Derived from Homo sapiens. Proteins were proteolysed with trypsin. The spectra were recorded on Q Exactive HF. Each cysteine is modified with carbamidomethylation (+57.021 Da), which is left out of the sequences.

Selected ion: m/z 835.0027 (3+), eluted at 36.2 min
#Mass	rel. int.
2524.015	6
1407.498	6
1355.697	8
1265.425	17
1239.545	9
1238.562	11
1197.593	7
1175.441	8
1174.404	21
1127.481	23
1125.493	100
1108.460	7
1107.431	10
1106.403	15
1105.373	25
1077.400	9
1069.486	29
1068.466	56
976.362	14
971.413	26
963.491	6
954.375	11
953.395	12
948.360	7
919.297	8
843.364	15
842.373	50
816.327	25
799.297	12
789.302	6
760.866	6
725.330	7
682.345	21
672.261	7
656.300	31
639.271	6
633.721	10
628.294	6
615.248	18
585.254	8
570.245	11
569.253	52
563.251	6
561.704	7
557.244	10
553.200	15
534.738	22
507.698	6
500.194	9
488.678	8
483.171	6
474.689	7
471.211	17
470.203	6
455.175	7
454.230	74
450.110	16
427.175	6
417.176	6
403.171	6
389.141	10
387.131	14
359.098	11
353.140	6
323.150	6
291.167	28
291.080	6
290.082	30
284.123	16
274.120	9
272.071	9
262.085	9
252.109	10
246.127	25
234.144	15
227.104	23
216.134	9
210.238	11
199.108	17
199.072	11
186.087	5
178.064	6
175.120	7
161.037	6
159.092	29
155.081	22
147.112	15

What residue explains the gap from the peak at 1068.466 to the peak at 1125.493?
The interval measures 57.027 and matches glycine (G), residue mass 57.021.

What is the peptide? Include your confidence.
WFHNACCECIGPECIDYGSK
Posterior probability: 0.99

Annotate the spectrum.
147.112 is y(1)+, 155.081 is int. GP, 159.092 is immonium W, 186.087 is int. NA, 216.134 is y(2)-H2O+, 227.104 is b(3)-H2O++, 234.144 is y(2)+, 246.127 is int. CI-CO, 252.109 is int. HN, 262.085 is int. CE-CO, 272.071 is int. CE-H2O, 274.120 is int. CI, 284.123 is b(4)-H2O++, 290.082 is int. CE, 291.167 is y(3)+, 387.131 is int. PEC, 450.110 is int. CCE, 454.230 is y(4)+, 471.211 is b(3)+, 488.678 is b(7)++, 534.738 is y(9)++, 553.200 is b(8)++, 563.251 is y(10)++, 569.253 is y(5)+, 585.254 is b(4)+, 615.248 is int. PECID, 628.294 is a(5)+, 639.271 is b(5)-NH3+, 656.300 is b(5)+, 682.345 is y(6)+, 799.297 is b(6)-NH3+, 816.327 is b(6)+, 842.373 is y(7)+, 948.360 is a(7)+, 953.395 is y(8)-H2O+, 954.375 is y(8)-NH3+, 971.413 is y(8)+, 976.362 is b(7)+, 1068.466 is y(9)+, 1108.460 is y(10)-NH3+, 1125.493 is y(10)+, 1238.562 is y(11)+, 1265.425 is b(9)+

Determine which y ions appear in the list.
y1, y2, y3, y4, y5, y6, y7, y8, y9, y10 and y11.

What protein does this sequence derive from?
Twisted gastrulation protein homolog 1 (TWSG1, Q9GZX9), residues 195 to 214.